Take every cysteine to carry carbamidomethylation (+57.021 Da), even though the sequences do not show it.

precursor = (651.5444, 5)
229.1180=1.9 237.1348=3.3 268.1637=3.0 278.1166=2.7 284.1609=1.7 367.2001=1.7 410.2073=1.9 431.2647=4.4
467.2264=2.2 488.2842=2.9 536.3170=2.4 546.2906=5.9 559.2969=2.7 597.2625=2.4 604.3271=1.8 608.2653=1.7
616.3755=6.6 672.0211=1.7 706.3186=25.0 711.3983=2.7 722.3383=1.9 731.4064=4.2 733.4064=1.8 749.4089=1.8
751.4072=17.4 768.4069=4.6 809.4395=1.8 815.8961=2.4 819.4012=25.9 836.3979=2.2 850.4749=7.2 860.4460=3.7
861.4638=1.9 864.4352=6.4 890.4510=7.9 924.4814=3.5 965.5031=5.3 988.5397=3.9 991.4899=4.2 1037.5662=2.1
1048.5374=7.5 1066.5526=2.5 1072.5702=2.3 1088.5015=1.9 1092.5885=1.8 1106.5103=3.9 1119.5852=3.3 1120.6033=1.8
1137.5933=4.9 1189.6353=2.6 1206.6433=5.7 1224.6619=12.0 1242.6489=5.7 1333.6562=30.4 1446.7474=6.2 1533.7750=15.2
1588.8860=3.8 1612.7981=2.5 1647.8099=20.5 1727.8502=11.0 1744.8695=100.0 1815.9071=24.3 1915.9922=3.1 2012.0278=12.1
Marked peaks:
mz,ion
1744.8695,y(15)
1333.6562,y(11)
1815.9071,y(16)
1647.8099,y(14)
1533.7750,y(13)
2012.0278,y(18)
1224.6619,b(12)-H2O
1727.8502,y(15)-NH3
616.3755,y(5)
864.4352,y(15)-NH3++
1446.7474,y(12)
731.4064,y(6)
988.5397,y(8)
1588.8860,b(16)-H2O
860.4460,y(7)
924.4814,b(9)-NH3
268.1637,internal-PVA
488.2842,y(4)
559.2969,y(9)++
815.8961,y(14)-NH3++
467.2264,b(5)-NH3
1037.5662,b(10)-NH3
229.1180,internal-VE
284.1609,internal-SPV
Call: QGLNATKVEITSPVAPNSISEEKEDKLAER
How sure: 90%
Competing matches: none found
Formula: C138H233N39O51
Matched intensity: 60%
Bonds covered: 13 of 29
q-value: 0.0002
From protein: Vacuolar protein-sorting-associated protein 46 (CAALFM_C502830WA, A0A1D8PNJ4)
Residues: 257-286
Species: Candida albicans
Precursor neutral mass: 3252.686 Da
Order not fixed by the main ion series: Q1-S12, P13-V14, S20-E21, L27-R30

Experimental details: The origin of the sample is Candida albicans. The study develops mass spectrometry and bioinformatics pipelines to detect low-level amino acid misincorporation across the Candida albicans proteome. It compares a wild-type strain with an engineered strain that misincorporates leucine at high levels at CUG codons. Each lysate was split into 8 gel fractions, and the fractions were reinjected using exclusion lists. The digest was prepared with trypsin. Tandem mass spectra were obtained on Q Exactive.